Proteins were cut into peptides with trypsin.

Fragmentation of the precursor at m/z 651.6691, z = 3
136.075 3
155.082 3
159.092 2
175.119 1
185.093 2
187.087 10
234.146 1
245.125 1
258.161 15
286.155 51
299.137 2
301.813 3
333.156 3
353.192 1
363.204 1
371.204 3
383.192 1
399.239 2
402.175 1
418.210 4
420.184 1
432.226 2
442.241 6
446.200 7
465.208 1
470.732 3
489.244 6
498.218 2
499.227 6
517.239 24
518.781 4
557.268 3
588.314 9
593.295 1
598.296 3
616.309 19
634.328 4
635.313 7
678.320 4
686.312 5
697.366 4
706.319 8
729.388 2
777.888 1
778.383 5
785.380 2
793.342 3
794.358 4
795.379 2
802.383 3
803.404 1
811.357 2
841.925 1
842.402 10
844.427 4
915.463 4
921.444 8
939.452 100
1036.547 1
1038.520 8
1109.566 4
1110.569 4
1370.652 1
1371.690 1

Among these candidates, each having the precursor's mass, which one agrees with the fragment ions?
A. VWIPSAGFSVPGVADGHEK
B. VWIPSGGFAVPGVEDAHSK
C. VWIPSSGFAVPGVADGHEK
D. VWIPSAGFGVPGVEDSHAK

Final answer: B, VWIPSGGFAVPGVEDAHSK.

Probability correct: 0.99
Fragment ions:
939.45,y9+
286.16,b2+
517.24,int. PSGGFA
258.16,a2+
842.40,y8+
921.44,y9-H2O+
1038.52,y10+
446.20,int. PSGGF
442.24,y4+
686.31,y6+
1110.57,y11+ 13C
844.43,b8+
1109.57,y11+
915.46,b9+
697.37,b7+
371.20,y3+
155.08,int. PG
333.16,int. GGFA
557.27,y5+
399.24,b3+
785.38,y7+
299.14,int. PSGG
185.09,int. PS
159.09,imm W
498.22,int. PGVED
234.15,y2+
1370.65,y14+
353.19,y3-H2O+
383.19,int. PGVE
777.89,y16++